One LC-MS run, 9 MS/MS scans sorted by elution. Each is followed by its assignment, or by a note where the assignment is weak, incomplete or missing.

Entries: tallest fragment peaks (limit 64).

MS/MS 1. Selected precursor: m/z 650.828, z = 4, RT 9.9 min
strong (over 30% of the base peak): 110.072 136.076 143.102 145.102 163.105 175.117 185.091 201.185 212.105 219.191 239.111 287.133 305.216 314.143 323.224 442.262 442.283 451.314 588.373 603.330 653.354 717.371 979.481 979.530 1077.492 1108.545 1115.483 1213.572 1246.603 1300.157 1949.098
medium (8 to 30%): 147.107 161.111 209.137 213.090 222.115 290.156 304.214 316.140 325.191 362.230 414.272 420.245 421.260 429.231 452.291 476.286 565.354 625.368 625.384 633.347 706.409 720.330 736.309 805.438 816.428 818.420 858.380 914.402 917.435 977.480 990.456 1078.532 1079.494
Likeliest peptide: [iTRAQ8plex]-HPNITQGAETHEYVNSNLNR isolated at M+2
Certainty: 50%
Other contenders: [iTRAQ8plex]-HPN[Deamidated]ITQGAETHEYVNSNLNR isolated at M+1 - 15%; [iTRAQ8plex]-HPNITQ[Deamidated]GAETHEYVNSNLNR isolated at M+1 - 10%; another sequence or form - 25%
The 1 Da shift has two readings: isotope or deamidation.
Annotation, taking the likeliest candidate: 110.07 [imm H], 136.08 [imm Y], 175.12 [y_1], 287.13 [TQG internal], 414.27 [a_1], 603.33 [y_5], 625.37 [a_3], 717.37 [y_6], 816.43 [y_7], 979.48 [y_8], 1108.55 [y_9]

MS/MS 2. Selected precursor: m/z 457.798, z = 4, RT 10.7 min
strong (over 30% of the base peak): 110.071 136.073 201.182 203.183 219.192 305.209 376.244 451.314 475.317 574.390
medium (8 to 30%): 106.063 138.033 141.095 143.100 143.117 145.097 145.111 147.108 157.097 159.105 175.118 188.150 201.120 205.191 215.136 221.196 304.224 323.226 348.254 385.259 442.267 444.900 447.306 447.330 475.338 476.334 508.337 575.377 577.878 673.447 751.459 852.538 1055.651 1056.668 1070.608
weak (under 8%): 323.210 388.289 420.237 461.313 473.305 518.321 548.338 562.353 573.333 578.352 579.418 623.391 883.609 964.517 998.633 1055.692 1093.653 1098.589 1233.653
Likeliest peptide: [iTRAQ8plex]-AVVVVGDK[iTRAQ8plex]K[iTRAQ8plex] isolated at M+1
Certainty: 99%
Formula: C62[13C]21H147N20[15N]3O21
Annotation: 305.21 [cleaved tag], 348.25 [a_1], 376.24 [b_1], 447.33 [a_2], 451.31 [y_1], 475.32 [b_2], 574.39 [b_3], 577.88 [y_5^2], 673.45 [b_4], 883.61 [y_2], 998.63 [y_3], 1055.65 [y_4]

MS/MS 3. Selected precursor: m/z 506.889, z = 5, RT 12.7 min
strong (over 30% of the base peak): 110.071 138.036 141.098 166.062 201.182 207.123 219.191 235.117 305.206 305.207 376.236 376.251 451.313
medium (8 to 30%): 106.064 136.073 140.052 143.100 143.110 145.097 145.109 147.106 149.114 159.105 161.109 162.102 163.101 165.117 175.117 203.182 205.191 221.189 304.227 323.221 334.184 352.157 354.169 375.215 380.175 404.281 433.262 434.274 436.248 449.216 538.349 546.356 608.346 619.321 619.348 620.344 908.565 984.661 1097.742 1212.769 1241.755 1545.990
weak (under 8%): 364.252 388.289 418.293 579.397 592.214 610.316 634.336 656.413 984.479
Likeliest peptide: [iTRAQ8plex]-AQDMPHPHVDLTK[iTRAQ8plex]K[iTRAQ8plex] isolated at M+1
Certainty: 95%
Formula: C91[13C]21H185N30[15N]3O30S | Protein match: Cupin type-1 domain-containing protein (Ahy_B03g062349, A0A444ZU18)
Annotation: 110.07 [imm H], 376.25 [b_1], 451.31 [y_1], 619.32 [b_3], 656.41 [y_6^2], 984.48 [b_6], 984.66 [y_3], 1097.74 [y_4], 1212.77 [y_5]

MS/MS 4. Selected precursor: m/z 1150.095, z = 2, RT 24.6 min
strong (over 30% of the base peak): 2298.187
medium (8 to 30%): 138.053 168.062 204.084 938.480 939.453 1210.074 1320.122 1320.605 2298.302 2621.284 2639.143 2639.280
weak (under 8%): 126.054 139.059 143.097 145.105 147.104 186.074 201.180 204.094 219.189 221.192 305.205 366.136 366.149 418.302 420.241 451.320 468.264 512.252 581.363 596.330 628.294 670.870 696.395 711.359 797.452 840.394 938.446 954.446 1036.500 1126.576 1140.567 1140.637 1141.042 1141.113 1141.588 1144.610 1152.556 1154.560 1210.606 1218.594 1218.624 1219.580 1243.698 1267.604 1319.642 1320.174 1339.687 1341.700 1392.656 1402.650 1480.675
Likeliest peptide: [iTRAQ8plex]-YQDENTVTFVTMNK[iTRAQ8plex] isolated at M+1
Certainty: 90%
Formula: C87[13C]14H160N24[15N]2O32S | Protein match: Elongation factor 1-gamma (Ahy_B08g089274, A0A444XX41)
Annotation: 451.32 [y_1], 596.33 [b_2], 696.40 [y_3], 711.36 [b_3], 797.45 [y_4], 840.39 [b_4], 954.45 [b_5], 1154.56 [b_7], 1243.70 [y_8], 2298.19 [precursor]

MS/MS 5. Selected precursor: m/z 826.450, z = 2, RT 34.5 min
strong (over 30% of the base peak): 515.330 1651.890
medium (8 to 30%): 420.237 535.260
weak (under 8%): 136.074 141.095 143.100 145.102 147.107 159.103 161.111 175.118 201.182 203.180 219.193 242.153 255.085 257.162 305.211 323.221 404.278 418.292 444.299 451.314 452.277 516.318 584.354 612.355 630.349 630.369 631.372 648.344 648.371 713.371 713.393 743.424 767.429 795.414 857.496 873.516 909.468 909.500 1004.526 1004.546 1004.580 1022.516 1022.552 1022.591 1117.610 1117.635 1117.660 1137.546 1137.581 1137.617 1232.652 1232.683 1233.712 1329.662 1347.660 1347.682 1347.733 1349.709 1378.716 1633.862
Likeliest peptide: [iTRAQ8plex]-DDLFNIN[Deamidated]AGIVR
Certainty: 99%
Formula: C66[13C]7H118N19[15N]O23
Annotation: 175.12 [y_1], 257.16 [y_2-NH3], 305.21 [cleaved tag], 420.24 [b_1], 444.30 [y_4], 515.33 [y_5], 535.26 [b_2], 630.35 [y_6], 648.34 [b_3], 795.41 [b_4], 857.50 [y_8], 909.47 [b_5], 1004.53 [b_6-H2O], 1004.55 [y_9], 1022.55 [b_6], 1117.64 [y_10], 1137.58 [b_7], 1232.65 [y_11], 1378.72 [b_10], 1651.89 [precursor]

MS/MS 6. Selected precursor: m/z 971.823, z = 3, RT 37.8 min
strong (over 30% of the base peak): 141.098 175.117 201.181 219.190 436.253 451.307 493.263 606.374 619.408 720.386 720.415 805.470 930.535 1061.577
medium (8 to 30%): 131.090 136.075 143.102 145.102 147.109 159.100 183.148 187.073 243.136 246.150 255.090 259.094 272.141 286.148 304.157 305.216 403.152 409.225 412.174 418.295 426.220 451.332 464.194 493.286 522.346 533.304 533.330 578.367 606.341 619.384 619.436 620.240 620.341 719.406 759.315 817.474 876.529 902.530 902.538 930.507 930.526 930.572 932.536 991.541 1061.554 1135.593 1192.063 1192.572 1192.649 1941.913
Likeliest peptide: [iTRAQ8plex]-MGINPIMMSAGELESGN[Deamidated]AGEPAK[iTRAQ8plex]
Certainty: 85%
Other contenders: another sequence or form - 15%
Formula: C109[13C]14H205N31[15N]2O41S3
Annotation: 436.25 [b_1], 522.35 [y_2], 578.37 [a_3], 619.41 [y_3], 805.47 [y_5], 902.54 [a_6], 930.54 [b_6], 991.54 [y_7], 1061.58 [b_7], 1135.59 [y_9]

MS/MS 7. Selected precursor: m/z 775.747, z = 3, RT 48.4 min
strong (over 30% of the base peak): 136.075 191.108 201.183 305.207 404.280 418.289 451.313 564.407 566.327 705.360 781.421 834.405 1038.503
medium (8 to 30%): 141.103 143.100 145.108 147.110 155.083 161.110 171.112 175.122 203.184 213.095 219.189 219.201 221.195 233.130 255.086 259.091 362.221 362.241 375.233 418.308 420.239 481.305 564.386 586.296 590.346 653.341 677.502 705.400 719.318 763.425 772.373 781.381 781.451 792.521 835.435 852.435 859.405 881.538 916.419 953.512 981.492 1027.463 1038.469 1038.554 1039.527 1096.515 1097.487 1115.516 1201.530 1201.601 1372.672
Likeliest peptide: [iTRAQ8plex]-VGEDEFGYM[Oxidation]LADILK[iTRAQ8plex] isolated at M+1
Certainty: 99%
Formula: C91[13C]14H166N22[15N]2O32S
Annotation: 136.08 [imm Y], 404.28 [b_1], 451.31 [y_1], 564.41 [y_2], 590.35 [b_3], 705.36 [b_4], 792.52 [y_4], 834.41 [b_5], 981.49 [b_6], 1038.50 [b_7]

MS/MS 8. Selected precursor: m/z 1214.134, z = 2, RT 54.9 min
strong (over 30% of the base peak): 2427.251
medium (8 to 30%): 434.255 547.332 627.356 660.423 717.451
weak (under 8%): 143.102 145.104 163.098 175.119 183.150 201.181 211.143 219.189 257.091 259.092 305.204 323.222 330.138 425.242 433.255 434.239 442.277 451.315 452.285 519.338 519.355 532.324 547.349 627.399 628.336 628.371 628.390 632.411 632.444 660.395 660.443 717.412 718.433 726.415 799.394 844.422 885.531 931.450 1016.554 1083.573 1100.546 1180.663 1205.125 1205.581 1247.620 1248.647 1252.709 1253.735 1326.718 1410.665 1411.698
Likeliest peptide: [iTRAQ8plex]-ELIGPAMYFGLMGDGQPIGR isolated at M+1
Certainty: 99%
Formula: C102[13C]7H172N27[15N]O30S2 | Protein match: UDP-arabinopyranose mutase (Ahy_A05g024137, A0A445D5H5)
Annotation: 175.12 [y_1], 434.26 [b_1], 442.28 [y_4], 519.34 [a_2], 547.33 [b_2], 627.36 [y_6], 660.42 [b_3], 717.45 [b_4], 799.39 [y_8], 885.53 [b_6], 931.45 [y_18-H2O^2], 1100.55 [y_11], 1205.13 [precursor-NH3^2], 1247.62 [y_12], 1326.72 [b_9], 1410.67 [y_13]

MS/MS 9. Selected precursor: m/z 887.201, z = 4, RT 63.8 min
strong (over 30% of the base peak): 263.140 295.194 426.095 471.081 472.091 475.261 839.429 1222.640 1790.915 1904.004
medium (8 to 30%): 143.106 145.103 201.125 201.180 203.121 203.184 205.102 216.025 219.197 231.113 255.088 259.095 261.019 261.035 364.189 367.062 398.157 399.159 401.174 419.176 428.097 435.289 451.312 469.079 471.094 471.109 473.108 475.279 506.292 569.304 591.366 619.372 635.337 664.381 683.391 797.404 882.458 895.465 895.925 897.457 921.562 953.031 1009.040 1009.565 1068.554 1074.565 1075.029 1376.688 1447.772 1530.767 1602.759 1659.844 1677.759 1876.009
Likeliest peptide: [iTRAQ8plex]-GGSIPMHTHPGATELLIMVEGEITAGFMTPF
Certainty: 90%
Formula: C152[13C]7H249N38[15N]O46S3
Annotation: 263.14 [y_2], 364.19 [y_3], 506.29 [b_3], 619.37 [b_4], 635.34 [b_16^3], 839.43 [b_14^2], 1009.04 [b_17^2], 1074.57 [b_18^2], 1222.64 [b_9], 1376.69 [b_11], 1530.77 [b_13-H2O], 1659.84 [b_14-H2O], 1790.92 [b_15], 1876.01 [a_16], 1904.00 [b_16]

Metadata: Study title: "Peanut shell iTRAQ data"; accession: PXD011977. The sample was prepared from Arachis hypogaea. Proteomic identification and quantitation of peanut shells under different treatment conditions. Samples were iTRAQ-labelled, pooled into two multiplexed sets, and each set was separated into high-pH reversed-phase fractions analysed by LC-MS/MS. Sample details: run type: fraction series; material: shell; extract: high-pH reversed-phase peptide fraction; itraq channels: mixed treatment conditions. The digest was prepared with trypsin. Instrument used: TripleTOF 5600.